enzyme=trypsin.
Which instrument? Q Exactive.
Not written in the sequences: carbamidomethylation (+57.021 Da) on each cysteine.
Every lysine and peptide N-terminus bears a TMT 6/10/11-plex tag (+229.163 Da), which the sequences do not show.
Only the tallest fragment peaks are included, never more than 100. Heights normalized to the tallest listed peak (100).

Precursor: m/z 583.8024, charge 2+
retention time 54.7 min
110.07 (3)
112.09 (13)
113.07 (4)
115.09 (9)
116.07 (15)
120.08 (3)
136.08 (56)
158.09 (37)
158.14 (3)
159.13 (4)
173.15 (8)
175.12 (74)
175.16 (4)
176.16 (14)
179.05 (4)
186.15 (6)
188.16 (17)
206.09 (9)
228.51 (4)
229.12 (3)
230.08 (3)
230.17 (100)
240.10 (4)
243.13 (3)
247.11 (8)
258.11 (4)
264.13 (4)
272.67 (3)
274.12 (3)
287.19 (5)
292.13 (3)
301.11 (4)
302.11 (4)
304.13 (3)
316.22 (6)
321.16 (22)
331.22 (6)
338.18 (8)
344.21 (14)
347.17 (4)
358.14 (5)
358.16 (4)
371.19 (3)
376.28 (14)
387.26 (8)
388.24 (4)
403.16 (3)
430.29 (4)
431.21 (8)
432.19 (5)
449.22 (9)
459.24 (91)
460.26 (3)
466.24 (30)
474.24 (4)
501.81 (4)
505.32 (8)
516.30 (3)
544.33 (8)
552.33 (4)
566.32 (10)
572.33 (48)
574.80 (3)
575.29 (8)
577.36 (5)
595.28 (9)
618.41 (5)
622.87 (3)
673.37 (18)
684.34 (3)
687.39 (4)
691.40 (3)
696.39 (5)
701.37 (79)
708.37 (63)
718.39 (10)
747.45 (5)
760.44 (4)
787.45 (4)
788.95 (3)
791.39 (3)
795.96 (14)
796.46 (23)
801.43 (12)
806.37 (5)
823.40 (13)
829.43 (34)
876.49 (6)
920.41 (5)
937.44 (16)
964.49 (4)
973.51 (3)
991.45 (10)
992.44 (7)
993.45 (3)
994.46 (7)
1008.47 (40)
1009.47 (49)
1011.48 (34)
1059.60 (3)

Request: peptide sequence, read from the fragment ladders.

For precursor m/z 583.8024 and charge 2+: neutral mass 1165.590 Da.

y ions: C-terminus first, starting mass water plus a proton (19.018):
y1 175.12: +156.10 = R
y2 338.18: +163.06 = Y
y3 466.24: +128.06 = Q
y4 595.28: +129.04 = E
y5 708.37: +113.09 = L/I
y6 823.40: +115.03 = D
Subtracting the last y ion from MH+: 343.20 = N with the terminal +229.16

Reading from the N-terminal end, the b series starts at a proton (1.007):
b1 344.21: +343.20 = N with the terminal +229.16
b2 459.24: +115.03 = D
b3 572.33: +113.09 = L/I
b4 701.37: +129.04 = E
b5 829.43: +128.06 = Q
From the last b ion up to MH+ less water: 319.16 = maybe R + Y; order not shown

The matching peptide is NDLEQYR; 1165.593 Da is its calculated mass. The steps do not tell L from I, so the letters chosen there are not shown by the ladders.

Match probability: 0.99
Peak identities:
- 112.09: immonium R-NH3
- 136.08: immonium Y
- 158.09: y(1)-NH3
- 175.12: y(1)
- 229.12: internal-DL
- 230.17: cleaved tag
- 240.10: internal-EQ-H2O
- 243.13: internal-LE
- 258.11: internal-EQ
- 264.13: internal-QY-CO
- 292.13: internal-QY
- 316.22: a(1)
- 321.16: y(2)-NH3
- 338.18: y(2)
- 344.21: b(1)
- 358.16: internal-DLE
- 371.19: internal-LEQ
- 449.22: y(3)-NH3
- 459.24: b(2)
- 466.24: y(3)
- 544.33: a(3)
- 572.33: b(3)
- 574.80: parent-H2O(2+)
- 575.29: parent-NH3(2+)
- 595.28: y(4)
- 673.37: a(4)
- 684.34: b(4)-NH3
- 701.37: b(4)
- 708.37: y(5)
- 801.43: a(5)
- 806.37: y(6)-NH3
- 823.40: y(6)
- 829.43: b(5)